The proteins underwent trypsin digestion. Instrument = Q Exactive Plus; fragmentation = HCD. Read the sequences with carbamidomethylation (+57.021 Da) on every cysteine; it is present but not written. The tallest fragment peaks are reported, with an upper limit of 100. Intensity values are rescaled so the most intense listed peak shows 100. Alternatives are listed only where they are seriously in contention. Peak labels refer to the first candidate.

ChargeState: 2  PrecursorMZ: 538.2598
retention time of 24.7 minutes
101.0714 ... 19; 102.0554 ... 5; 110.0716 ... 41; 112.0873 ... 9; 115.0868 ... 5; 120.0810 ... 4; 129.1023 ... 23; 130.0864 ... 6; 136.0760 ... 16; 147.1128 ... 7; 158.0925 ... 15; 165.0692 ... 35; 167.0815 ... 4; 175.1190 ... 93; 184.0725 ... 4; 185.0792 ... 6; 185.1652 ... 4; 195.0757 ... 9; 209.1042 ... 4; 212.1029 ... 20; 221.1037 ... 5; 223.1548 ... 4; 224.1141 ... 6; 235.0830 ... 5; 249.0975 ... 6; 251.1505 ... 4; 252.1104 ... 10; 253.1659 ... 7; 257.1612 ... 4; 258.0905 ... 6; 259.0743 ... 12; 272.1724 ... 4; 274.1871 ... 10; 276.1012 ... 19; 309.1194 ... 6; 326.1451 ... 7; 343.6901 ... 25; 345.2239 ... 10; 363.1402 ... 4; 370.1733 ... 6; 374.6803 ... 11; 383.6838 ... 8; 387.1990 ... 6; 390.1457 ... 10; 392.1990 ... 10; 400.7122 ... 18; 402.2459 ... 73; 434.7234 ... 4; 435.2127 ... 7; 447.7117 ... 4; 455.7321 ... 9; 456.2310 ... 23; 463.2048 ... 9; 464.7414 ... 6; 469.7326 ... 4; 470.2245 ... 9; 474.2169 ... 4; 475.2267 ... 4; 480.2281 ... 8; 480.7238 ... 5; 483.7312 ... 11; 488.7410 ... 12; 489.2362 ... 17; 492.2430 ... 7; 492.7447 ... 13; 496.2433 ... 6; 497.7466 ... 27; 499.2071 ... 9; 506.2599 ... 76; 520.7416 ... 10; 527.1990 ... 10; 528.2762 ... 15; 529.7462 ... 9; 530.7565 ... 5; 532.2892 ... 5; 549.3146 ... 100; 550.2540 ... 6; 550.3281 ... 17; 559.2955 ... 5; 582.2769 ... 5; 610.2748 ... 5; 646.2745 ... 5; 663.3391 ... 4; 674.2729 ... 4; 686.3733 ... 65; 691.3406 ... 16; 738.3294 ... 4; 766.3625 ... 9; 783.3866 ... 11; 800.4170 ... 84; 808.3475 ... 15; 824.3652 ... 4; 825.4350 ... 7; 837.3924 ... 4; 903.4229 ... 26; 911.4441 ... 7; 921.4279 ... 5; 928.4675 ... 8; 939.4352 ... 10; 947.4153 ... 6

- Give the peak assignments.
  y(5) 549.3146, y(1) 175.1190, y(7) 800.4170, prec-CH4SO(2+) 506.2599, y(4) 402.2459, y(6) 686.3733, imm H 110.0716, y(6)(2+) 343.6901, y(8)-NH3(2+) 456.2310, b(2)-CH4SO 212.1029, b(2) 276.1012, imm Q 101.0714, y(7)(2+) 400.7122, y(1)-NH3 158.0925, b(2)-NH3 259.0743, y(7)-NH3 783.3866, y(7)-NH3(2+) 392.1990, y(3) 345.2239, internal NH 252.1104, y(2) 274.1871, b(4) 527.1990, b(3) 390.1457, b(4)-CH4SO 463.2048, a(4) 499.2071, prec-NH3(2+) 529.7462, imm R-NH3 112.0873, y(8) 928.4675, y(8)-NH3 911.4441, b(3)-CH4SO 326.1451, y(8)(2+) 464.7414, internal NH-CO 224.1141, b(2)-H2O 258.0905, y(5)-NH3 532.2892, b(5)-CH4SO 610.2748, a(5) 646.2745, y(2)-NH3 257.1612, b(7)-CH4SO 738.3294, b(5) 674.2729, imm F 120.0810

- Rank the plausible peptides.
  M(+15.99)QNHFGAVR (prob. 99%)

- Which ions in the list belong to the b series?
  b2, b3, b4 and b5.

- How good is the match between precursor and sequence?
  The computed m/z is 538.2587; the error is therefore +2.0 ppm.

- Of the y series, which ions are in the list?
  y1, y2, y3, y4, y5, y6, y7 and y8.